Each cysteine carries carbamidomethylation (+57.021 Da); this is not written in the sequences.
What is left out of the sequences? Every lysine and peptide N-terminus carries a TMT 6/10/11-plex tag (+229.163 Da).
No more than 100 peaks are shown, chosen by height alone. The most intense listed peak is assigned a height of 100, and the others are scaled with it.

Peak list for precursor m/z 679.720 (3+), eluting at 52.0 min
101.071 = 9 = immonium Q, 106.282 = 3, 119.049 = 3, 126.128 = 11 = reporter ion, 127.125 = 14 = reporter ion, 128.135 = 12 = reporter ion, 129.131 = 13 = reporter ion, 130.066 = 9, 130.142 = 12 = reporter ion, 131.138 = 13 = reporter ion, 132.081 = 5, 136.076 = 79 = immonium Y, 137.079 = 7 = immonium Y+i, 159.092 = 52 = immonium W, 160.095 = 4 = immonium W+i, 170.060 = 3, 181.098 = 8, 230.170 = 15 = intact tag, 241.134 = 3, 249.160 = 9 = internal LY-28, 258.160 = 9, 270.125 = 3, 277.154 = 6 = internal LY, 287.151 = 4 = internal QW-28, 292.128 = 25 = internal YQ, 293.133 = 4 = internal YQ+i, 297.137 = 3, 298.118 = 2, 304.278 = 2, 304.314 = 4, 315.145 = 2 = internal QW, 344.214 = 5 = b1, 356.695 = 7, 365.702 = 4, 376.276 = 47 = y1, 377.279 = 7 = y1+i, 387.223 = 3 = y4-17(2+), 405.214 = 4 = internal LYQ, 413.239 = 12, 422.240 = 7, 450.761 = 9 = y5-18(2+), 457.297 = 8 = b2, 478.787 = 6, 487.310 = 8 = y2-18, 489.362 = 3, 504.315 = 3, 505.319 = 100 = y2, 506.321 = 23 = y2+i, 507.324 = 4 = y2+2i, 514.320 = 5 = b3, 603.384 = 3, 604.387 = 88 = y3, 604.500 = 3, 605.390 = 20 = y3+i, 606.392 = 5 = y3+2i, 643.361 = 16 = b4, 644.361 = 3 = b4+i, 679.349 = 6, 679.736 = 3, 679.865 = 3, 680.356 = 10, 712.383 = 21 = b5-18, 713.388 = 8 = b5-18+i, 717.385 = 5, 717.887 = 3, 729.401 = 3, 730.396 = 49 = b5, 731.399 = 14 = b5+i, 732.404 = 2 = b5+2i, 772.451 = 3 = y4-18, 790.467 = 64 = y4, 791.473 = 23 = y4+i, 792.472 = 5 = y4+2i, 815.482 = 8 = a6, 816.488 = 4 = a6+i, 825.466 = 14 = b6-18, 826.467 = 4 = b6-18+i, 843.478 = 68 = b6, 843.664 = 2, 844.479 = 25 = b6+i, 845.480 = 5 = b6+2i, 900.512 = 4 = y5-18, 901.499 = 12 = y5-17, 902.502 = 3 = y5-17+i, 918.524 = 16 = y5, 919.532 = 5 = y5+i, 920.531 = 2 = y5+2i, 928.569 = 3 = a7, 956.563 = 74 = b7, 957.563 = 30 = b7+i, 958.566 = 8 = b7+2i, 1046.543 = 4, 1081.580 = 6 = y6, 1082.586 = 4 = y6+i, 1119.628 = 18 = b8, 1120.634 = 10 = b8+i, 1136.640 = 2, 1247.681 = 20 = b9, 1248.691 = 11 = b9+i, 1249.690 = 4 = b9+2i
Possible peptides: {"NIGESILYQWVEK": 0.99}
Mods: only the fixed ones | Elemental formula: C89[13C]8H151N19[15N]2O26 | Theoretical neutral mass: 2036.1348 Da | Protein: Protein IMPACT (Impact, Q5GFD9) | Protein positions: 96-108 | Organism: Rattus norvegicus | Residues the ladder does not order: none

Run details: Sample from Rattus norvegicus. Digested with trypsin. Instrument and fragmentation method: Q Exactive HF, HCD.